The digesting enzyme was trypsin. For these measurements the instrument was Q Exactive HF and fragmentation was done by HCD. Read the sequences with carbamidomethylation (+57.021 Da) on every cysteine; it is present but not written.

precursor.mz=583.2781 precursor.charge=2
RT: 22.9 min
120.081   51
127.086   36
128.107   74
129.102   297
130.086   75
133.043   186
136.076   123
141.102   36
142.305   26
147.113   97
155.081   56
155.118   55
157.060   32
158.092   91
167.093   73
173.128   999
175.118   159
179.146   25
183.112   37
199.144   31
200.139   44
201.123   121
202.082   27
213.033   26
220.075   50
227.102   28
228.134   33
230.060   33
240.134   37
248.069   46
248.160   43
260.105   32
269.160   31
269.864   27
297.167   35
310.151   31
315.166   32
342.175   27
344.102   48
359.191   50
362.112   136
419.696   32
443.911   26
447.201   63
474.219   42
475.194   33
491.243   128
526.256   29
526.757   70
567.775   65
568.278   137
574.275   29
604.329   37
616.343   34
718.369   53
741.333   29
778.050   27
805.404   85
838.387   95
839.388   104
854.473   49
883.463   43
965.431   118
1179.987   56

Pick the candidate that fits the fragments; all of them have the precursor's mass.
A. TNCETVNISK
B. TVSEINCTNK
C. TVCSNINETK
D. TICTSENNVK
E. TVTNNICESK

C.

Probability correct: 0.99
Peak identities: 129.102 y1-H2O | 130.086 y1-NH3 | 133.043 imm. C(cam) | 147.113 y1 | 173.128 a2 | 183.112 b2-H2O | 201.123 b2 | 248.160 y2 | 315.166 internal SNI | 342.175 internal NIN | 344.102 internal CSN-H2O | 359.191 y3-H2O | 362.112 internal CSN | 474.219 y4-NH3 | 475.194 internal CSNI | 491.243 y4 | 574.275 parent-H2O 2+ | 604.329 y5 | 718.369 y6 | 805.404 y7 | 965.431 y8